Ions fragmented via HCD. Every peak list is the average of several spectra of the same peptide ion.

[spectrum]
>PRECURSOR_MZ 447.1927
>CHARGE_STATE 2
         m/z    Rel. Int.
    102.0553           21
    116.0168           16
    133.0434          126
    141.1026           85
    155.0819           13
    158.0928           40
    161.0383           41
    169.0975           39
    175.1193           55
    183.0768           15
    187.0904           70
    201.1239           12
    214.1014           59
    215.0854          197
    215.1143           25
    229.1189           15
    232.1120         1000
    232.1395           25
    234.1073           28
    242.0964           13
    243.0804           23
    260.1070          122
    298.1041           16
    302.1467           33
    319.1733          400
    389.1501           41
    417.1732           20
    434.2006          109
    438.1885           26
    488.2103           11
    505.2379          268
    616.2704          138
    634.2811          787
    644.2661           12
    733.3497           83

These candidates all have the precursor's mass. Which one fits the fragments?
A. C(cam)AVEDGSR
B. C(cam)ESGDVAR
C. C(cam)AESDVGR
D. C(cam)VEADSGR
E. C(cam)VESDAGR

Answer: D (C(cam)VEADSGR). Compare the matched b and y ions: 4 for A, 2 for B, 3 for C, 9 for D and 7 for E.

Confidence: firm
Peak assignments: y1 at 175.1193; y2 at 232.1395; y3 at 319.1733; y4 at 434.2006; y5 at 505.2379; y6 at 634.2811; y7 at 733.3497; b2 at 260.1070; b3 at 389.1501; y1-NH3 at 158.0928; y2-NH3 at 215.1143; y3-NH3 at 302.1467; y4-NH3 at 417.1732; y5-NH3 at 488.2103; y6-H2O at 616.2704; b2-H2O at 242.0964; a1 at 133.0434; a2 at 232.1120; p-H2O++ at 438.1885; int. VE-CO at 201.1239; int. VE at 229.1189; imm(E) at 102.0553